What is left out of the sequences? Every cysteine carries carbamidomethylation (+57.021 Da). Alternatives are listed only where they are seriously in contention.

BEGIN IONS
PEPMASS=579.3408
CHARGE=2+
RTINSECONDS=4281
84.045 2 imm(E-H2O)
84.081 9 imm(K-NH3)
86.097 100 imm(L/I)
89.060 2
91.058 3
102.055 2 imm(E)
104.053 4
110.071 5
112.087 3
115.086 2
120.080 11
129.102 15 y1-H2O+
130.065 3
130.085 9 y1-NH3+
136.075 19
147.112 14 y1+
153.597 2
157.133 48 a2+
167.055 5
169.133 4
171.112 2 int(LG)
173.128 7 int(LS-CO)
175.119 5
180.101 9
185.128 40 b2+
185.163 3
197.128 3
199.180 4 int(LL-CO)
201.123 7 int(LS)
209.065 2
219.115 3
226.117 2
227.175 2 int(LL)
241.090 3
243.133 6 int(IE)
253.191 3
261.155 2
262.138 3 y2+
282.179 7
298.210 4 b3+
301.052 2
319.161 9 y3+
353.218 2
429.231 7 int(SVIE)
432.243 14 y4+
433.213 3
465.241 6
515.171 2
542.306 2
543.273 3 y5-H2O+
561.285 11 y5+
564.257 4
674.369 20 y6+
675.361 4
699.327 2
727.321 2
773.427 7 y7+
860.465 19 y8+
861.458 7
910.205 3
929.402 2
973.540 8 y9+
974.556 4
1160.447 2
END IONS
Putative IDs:
1. ALLSVIELGDK (near certain)
Mods: none | Formula: C52H92N12O17 | Calculated mass: 1156.6703 Da | Precursor mass error: -2.8 ppm | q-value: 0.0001 | Protein: Dihydrolipoyl dehydrogenase (lpd, A0A0K2GBB3) | Position in protein: 52-62 | Neutral mass: 1156.667 Da | Residues whose order the peaks leave open: A1-L2

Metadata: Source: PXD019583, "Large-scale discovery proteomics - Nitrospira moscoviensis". The sample comes from Nitrospira moscoviensis. The digesting enzyme was trypsin. Note that the instrument was Q Exactive.